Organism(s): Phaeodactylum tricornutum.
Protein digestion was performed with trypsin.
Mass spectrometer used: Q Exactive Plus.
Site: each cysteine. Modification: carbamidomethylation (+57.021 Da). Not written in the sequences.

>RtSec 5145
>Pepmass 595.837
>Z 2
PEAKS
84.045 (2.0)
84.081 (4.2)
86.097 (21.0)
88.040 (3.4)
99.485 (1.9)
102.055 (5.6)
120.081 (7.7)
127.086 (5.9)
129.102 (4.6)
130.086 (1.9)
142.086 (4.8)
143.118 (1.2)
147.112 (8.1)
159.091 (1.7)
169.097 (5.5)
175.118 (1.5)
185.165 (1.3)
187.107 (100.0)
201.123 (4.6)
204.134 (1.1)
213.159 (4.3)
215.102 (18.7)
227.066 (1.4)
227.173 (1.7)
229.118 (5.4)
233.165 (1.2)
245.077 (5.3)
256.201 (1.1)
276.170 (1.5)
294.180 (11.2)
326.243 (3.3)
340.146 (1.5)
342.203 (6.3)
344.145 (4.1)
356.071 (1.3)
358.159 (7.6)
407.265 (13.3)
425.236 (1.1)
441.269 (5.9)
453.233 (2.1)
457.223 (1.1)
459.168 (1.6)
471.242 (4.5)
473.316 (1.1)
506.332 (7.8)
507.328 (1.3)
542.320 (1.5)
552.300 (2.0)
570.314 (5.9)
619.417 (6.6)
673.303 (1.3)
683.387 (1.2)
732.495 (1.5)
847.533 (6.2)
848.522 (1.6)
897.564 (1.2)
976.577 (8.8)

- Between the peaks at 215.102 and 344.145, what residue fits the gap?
  The separation is 129.043, consistent with glutamate (E) at residue mass 129.043.

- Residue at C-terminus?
  K = lysine.

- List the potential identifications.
  DVEDILVLFK, high, 99%

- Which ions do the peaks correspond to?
  84.045,imm E-H2O
84.081,imm K-NH3
86.097,imm L/I
88.040,a1
102.055,imm E
120.081,imm F
129.102,y1-H2O
130.086,y1-NH3
147.112,y1
185.165,internal LV-CO
187.107,a2
201.123,internal VE-CO
213.159,internal LV
215.102,b2
227.066,internal ED-H2O
227.173,internal IL
229.118,internal VE
245.077,internal ED
276.170,y2-H2O
294.180,y2
326.243,internal ILV
342.203,internal DIL
344.145,b3
358.159,internal EDI
407.265,y3
441.269,internal DILV
459.168,b4
471.242,internal EDIL
506.332,y4
619.417,y5
732.495,y6
847.533,y7
976.577,y8

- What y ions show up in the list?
  y1, y2, y3, y4, y5, y6, y7 and y8.

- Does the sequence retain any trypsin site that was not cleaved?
  None present.